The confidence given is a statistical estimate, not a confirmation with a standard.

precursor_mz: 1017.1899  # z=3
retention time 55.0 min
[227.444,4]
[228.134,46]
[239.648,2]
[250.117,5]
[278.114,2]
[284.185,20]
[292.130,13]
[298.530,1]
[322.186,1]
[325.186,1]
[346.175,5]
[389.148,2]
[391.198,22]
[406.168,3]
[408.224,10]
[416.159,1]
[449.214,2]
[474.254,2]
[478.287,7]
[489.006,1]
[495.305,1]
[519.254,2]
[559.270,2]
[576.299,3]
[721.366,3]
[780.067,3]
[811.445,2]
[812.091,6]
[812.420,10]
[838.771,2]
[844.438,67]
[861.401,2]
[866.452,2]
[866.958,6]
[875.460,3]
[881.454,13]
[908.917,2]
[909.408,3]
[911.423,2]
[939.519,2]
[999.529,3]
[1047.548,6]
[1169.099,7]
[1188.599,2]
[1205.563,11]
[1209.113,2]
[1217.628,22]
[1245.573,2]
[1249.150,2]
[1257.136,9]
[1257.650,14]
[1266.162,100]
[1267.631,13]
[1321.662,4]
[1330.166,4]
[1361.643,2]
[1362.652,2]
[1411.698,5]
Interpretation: LNYQPPGWSEKEGISLVGFPVSADRFR
Est. probability: 90%
Modified residues: none | Cleavages seen: 12 of 26 | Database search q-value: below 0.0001 | Protein match: DUF1302 domain-containing protein (MXAN_2659, Q1D8Z5) | Species: Myxococcus xanthus | Neutral mass: 3048.548 Da | Order taken from the database: L1-N2, G7-W8, S9-E10, E12-V17, G18-F19, P20-D24, F26-R27
Labelled peaks: 322.186 y2, 478.287 y3, 239.648 y3 2+, 474.254 y8 2+, 576.299 y10 2+, 875.460 y16 2+, 939.519 y17 2+, 1047.548 y19 2+, 1169.099 y21 2+, 1217.628 y22 2+, 1266.162 y23 2+, 1330.166 y24 2+, 1411.698 y25 2+, 228.134 b2, 391.198 b3, 519.254 b4, 866.452 y16-H2O 2+, 866.958 y16-NH3 2+, 1209.113 y22-NH3 2+, 1257.136 y23-H2O 2+, 1257.650 y23-NH3 2+, 1321.662 y24-NH3 2+, 250.117 internal NY-CO, 278.114 internal NY, 292.130 internal YQ, 406.168 internal NYQ

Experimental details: The sample was taken from Myxococcus xanthus DK 1622. Recorded for this sample: strain: DK1622 derivative. Enzyme: trypsin. Mass spectrometer used: Q Exactive.